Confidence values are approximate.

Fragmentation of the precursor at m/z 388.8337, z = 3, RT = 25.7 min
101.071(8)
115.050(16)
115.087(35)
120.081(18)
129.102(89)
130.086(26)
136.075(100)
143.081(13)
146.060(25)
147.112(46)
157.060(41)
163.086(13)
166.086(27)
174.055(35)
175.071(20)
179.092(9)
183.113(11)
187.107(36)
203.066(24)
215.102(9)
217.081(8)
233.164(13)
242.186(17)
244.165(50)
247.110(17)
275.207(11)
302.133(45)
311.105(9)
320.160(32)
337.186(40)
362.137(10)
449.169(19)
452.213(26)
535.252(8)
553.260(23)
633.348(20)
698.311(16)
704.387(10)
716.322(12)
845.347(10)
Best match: SDVM[Oxidation]YTDW[Trp->Kynurenin]K [0.90]
Modified residues: oxidation on M4 and oxidation to kynurenine on W8
Theoretical neutral mass: 1163.4805 Da
Error: -1.0 ppm
Explained intensity: 63%
Bond coverage: 7 of 8
Protein match: Alpha-1-acid glycoprotein 2 (ORM2, P19652)
Location: 171-179
Taxon: Homo sapiens
Neutral mass: 1163.479 Da
Stretches of unproven order: S1-D2
Ions assigned: y1-H2O+ at 129.10, y1-NH3+ at 130.09, immonium Y at 136.08, y1+ at 147.11, a2+ at 175.07, DV-CO internal at 187.11, b2+ at 203.07, DV internal at 215.10, TD internal at 217.08, VM[Oxidation] internal at 247.11, b3+ at 302.13, M[Oxidation]Y internal at 311.11, y2-NH3+ at 320.16, y2+ at 337.19, DVM[Oxidation] internal at 362.14, b4+ at 449.17, y3+ at 452.21, y4-H2O+ at 535.25, y4+ at 553.26, y5-H2O+ at 698.31, y5+ at 716.32, y6-H2O+ at 845.35

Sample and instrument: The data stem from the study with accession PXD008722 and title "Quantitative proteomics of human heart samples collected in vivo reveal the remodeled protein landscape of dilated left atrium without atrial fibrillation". This sample is of Homo sapiens origin. Conditions of this sample: material: right atrium biopsy; clinical group: mitral valve regurgitation; fraction: 12. Protease for the digest: trypsin. Spectra were recorded on Q Exactive using HCD fragmentation.